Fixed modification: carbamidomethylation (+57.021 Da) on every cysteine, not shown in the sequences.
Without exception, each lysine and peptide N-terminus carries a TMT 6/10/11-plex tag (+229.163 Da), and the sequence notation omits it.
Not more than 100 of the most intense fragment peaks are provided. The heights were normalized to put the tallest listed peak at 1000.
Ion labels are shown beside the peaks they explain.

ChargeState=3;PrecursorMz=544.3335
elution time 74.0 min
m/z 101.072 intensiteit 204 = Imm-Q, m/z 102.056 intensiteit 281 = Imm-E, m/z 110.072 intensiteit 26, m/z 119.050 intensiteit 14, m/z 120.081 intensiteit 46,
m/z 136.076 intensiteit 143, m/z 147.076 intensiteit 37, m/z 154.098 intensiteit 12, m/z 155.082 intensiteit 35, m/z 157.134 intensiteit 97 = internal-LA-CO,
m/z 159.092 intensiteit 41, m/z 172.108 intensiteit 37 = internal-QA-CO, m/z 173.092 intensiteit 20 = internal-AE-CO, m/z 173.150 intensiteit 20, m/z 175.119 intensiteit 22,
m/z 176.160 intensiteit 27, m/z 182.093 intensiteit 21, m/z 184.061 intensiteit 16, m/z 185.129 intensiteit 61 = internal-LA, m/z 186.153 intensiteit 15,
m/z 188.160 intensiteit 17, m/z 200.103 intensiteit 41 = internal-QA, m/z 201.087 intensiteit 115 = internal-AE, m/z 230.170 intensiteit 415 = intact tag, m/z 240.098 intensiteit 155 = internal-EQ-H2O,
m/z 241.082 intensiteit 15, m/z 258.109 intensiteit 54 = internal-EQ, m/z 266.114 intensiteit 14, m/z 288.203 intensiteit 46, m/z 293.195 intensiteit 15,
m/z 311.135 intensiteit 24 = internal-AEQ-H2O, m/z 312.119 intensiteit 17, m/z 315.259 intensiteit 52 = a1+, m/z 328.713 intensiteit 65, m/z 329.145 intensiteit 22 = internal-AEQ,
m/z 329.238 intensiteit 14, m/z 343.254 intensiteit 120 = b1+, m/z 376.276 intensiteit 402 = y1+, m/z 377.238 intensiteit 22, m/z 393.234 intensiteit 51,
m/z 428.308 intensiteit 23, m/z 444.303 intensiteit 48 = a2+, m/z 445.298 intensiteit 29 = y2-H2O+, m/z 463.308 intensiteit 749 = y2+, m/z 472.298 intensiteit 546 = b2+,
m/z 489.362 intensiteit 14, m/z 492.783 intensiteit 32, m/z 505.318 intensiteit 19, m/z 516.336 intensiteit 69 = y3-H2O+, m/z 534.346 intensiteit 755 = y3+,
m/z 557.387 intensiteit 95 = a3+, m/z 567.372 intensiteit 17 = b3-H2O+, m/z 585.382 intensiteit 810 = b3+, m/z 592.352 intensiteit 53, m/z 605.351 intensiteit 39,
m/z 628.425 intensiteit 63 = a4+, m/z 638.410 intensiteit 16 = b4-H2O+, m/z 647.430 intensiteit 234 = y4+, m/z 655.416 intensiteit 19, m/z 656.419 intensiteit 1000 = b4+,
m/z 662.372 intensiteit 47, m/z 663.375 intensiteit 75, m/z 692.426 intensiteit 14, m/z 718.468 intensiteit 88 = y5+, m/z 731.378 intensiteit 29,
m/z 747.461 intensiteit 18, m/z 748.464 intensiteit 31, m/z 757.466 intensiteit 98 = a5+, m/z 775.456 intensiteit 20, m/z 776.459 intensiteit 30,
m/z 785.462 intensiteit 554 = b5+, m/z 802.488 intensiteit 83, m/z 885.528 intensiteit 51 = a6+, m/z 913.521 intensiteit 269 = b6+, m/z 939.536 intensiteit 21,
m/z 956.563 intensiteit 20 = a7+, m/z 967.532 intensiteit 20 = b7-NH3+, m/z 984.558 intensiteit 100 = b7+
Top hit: LELAEQALASK, 0.99
PTMs: only the fixed ones
Formula: C67[13C]8H129N15[15N]2O22
Explained intensity: 85%
Source protein: Optineurin (Optn, Q8K3K8)
Residues: 433-443
Taxon: Mus musculus
Measured neutral mass: 1629.979 Da

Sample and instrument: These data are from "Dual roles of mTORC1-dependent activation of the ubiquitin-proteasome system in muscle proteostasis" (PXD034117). The sample was taken from Mus musculus. Recorded for this sample: material: skeletal muscle. Proteins were digested with trypsin. The data come from Q Exactive HF.